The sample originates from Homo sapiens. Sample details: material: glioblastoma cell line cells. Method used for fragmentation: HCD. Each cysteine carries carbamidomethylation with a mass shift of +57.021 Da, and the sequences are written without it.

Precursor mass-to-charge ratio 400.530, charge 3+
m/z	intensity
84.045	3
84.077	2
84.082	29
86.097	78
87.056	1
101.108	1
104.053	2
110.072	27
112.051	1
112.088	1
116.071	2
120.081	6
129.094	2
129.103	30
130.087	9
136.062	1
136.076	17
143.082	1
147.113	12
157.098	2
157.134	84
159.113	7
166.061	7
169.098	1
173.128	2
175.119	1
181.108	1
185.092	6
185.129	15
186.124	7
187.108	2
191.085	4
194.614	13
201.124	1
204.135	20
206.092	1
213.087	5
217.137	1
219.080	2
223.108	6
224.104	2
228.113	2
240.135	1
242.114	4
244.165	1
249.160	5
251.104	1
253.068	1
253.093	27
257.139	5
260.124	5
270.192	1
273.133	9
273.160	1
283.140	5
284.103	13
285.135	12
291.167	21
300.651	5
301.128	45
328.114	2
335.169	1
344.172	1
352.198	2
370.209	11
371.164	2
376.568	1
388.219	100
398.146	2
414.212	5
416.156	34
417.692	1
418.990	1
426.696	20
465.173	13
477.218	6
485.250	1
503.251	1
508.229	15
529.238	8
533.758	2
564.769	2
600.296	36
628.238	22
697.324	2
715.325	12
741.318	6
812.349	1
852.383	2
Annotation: y1 at 147.11, y2 at 204.14, y3 at 291.17, y4 at 388.22, y4²⁺ at 194.61, y5 at 503.25, y6 at 600.30, y6²⁺ at 300.65, y7 at 715.33, y8 at 852.38, y8²⁺ at 426.70, y9²⁺ at 508.23, y10²⁺ at 564.77, b2 at 185.13, b4 at 485.25, b6 at 697.32, b7 at 812.35, y1-H2O at 129.10, y1-NH3 at 130.09, y2-H2O at 186.12, y2-NH3 at 187.11, y3-H2O at 273.16, y4-H2O at 370.21, y8-H2O²⁺ at 417.69, a2 at 157.13, internal PS-CO at 157.10, internal PS at 185.09, internal DP at 213.09, internal PSG-H2O at 224.10, internal PSG at 242.11, internal HD at 253.09, internal YH-CO at 273.13, internal YH at 301.13, internal DPD at 328.11, internal LYH at 414.21, internal YHD at 416.16, internal HDPD at 465.17, internal LYHD at 529.24, imm K-NH3 at 84.08, imm L/I at 86.10, imm K at 101.11, imm H at 110.07, imm Y at 136.08
Ranked matches:
- ALYHDPDPSGK (secure)
Modified residues: none
Elemental formula: C53H78N14O18
Protein match: Transportin-3 (TNPO3, Q9Y5L0)
Organism: Homo sapiens
Neutral mass: 1198.568 Da
Residues whose order the peaks leave open: none